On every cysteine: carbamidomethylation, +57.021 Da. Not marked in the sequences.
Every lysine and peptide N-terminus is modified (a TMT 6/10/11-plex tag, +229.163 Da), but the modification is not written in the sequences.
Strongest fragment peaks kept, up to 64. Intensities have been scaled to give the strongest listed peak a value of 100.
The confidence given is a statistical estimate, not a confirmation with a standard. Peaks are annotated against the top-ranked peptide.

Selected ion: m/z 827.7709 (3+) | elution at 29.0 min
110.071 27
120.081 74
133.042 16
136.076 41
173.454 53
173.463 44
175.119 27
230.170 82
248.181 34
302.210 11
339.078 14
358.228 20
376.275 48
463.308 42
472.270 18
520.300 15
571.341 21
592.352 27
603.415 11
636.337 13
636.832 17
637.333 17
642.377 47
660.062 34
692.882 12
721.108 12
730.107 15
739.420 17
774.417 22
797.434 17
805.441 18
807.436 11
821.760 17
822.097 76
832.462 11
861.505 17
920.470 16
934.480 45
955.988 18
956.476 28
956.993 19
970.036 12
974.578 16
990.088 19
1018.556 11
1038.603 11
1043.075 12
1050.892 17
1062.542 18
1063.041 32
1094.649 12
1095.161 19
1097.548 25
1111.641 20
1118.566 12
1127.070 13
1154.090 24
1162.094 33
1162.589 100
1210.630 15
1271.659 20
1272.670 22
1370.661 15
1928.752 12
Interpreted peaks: 175.119 -> y1, 603.415 -> y3, 302.210 -> y3^2, 861.505 -> y5, 974.578 -> y6, 1111.641 -> y7, 1271.659 -> y8, 636.337 -> y8^2, 692.882 -> y9^2, 774.417 -> y10^2, 920.470 -> y12^2, 955.988 -> y13^2, 1062.542 -> y15^2, 358.228 -> b1, 472.270 -> b2, 571.341 -> b3, 642.377 -> b4, 805.441 -> b5, 934.480 -> b6, 1097.548 -> b7, 1210.630 -> b8, 1370.661 -> b9, 1154.090 -> b15^2, 821.760 -> p-H2O^3, 822.097 -> p-NH3^3, 110.071 -> Imm-H, 133.042 -> Imm-C(cam), 136.076 -> Imm-Y, 230.170 -> whole tag, 1063.041 -> y15^2 isotope, 1272.670 -> y8 isotope
Best candidate: QNVAYEYLCHLEEAKR - very high
Modified residues: only the fixed ones
Explained intensity: 48%
Cleavages seen: 13 of 15
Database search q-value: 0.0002
Protein: Ras GTPase-activating-like protein IQGAP1 (IQGAP1, P46940)
Species: Homo sapiens
Measured neutral mass: 2480.291 Da
Order not fixed by the main ion series: A14-K15

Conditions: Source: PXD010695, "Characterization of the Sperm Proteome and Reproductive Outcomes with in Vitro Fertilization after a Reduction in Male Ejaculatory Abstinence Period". The sample is from Homo sapiens. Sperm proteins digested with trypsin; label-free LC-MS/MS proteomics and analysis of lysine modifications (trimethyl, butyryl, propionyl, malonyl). Sample details: material: sperm from semen; clinical group: normal. Cleavage enzyme: trypsin. Run on Orbitrap Fusion, fragmented with HCD.